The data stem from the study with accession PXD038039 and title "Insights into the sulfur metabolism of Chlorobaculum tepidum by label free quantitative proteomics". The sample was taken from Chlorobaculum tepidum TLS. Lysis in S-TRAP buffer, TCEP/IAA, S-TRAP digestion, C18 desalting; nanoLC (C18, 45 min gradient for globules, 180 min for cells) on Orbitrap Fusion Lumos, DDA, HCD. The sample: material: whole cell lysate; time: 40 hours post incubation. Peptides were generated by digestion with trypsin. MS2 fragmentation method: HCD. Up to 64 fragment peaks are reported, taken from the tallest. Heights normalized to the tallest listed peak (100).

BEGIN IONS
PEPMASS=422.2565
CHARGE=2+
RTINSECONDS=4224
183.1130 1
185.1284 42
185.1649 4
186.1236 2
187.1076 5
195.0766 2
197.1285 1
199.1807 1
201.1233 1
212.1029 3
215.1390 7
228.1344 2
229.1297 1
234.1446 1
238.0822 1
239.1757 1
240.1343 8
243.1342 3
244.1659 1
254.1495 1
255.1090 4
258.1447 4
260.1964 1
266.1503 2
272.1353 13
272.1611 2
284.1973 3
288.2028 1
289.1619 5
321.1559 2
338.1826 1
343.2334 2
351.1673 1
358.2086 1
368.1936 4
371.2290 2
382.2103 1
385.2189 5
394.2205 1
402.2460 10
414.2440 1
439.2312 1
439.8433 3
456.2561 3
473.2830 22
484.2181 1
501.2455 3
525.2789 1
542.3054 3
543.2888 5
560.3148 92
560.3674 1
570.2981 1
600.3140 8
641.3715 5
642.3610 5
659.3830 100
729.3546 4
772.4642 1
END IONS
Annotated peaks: 289.1619 [y2] | 402.2460 [y3] | 473.2830 [y4] | 560.3148 [y5] | 659.3830 [y6] | 772.4642 [y7] | 185.1284 [b2] | 284.1973 [b3] | 371.2290 [b4] | 272.1353 [y2-17] | 385.2189 [y3-17] | 456.2561 [y4-17] | 542.3054 [y5-18] | 543.2888 [y5-17] | 641.3715 [y6-18] | 642.3610 [y6-17] | 343.2334 [a4] | 187.1076 [int(VS)] | 228.1344 [int(LN)] | 240.1343 [int(VSA-18)] | 254.1495 [int(SAL-18)] | 258.1447 [int(VSA)] | 272.1611 [int(SAL)]
First choice: AIVSALNR, 99%
Monoisotopic mass: 842.4974 Da
Mass error: +1.2 ppm
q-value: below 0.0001
Species: Chlorobaculum tepidum
Order not shown by the fragments: N7-R8